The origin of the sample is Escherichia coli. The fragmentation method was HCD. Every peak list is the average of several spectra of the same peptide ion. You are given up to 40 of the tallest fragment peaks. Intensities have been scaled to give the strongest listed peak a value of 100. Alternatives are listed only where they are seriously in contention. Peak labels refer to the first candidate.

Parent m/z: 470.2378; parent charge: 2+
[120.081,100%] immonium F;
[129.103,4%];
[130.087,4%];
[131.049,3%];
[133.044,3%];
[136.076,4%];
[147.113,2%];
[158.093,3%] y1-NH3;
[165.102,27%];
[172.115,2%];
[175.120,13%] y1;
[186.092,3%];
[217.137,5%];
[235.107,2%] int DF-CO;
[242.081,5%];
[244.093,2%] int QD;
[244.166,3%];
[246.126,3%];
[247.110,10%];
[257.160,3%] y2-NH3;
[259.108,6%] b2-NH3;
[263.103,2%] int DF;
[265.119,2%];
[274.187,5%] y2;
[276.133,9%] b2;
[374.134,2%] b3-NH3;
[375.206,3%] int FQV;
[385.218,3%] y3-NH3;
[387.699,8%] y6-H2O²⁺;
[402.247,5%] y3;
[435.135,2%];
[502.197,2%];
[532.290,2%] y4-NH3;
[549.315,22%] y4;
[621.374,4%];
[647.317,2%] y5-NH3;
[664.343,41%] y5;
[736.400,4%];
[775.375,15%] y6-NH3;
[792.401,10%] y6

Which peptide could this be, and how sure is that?
FQDFQVR
Reliability: 0.99

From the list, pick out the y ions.
y1, y2, y3, y4, y5 and y6.

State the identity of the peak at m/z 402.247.
m/z: 402.247 | Ion: y3 | Description: the last 3 residues (QVR), charge 1+

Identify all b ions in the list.
b2.